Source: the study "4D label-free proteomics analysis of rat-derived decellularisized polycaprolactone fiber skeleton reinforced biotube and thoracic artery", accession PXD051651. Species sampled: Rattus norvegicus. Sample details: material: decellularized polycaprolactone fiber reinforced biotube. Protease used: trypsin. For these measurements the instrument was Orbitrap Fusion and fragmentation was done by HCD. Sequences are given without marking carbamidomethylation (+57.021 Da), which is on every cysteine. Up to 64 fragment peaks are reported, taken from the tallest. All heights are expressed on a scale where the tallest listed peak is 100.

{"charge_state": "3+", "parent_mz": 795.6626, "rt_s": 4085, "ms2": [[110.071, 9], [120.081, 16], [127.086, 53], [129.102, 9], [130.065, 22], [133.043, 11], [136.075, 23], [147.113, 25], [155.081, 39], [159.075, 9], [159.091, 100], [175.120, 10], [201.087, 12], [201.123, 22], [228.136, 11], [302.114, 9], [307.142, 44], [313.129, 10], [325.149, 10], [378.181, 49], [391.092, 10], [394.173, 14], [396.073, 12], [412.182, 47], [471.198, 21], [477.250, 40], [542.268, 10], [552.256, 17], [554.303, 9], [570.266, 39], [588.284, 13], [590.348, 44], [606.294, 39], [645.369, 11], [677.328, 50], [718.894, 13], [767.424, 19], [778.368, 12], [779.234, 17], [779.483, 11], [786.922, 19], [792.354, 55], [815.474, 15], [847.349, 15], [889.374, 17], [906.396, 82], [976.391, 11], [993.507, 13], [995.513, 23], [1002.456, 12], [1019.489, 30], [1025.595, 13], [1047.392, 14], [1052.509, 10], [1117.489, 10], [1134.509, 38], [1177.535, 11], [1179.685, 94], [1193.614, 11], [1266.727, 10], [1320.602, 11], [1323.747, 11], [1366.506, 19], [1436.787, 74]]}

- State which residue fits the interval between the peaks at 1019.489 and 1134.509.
  The separation is 115.020, consistent with aspartate (D) at residue mass 115.027.

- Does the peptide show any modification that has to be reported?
  No, none to report.

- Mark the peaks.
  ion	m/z
y1-H2O	129.10
immonium C(cam)	133.04
y1	147.11
int. GT	159.08
immonium W	159.09
int. AE	201.09
int. TV	201.12
int. LN	228.14
int. WD	302.11
y2	307.14
b3-H2O	313.13
y3	378.18
int. CDD	391.09
b5-H2O	471.20
y4	477.25
b6-H2O	570.27
b6	588.28
y5	606.29
y6	677.33
y7	792.35
y8-NH3	889.37
y8	906.40
y9-NH3	1002.46
y9	1019.49
b10-H2O	1047.39
y10-NH3	1117.49
y10	1134.51
y11	1320.60
b12	1366.51

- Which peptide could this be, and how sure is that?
  GSWGTVCDDSWDLNDAEVACK
Probability: 0.99
Lower-ranked matches: none in contention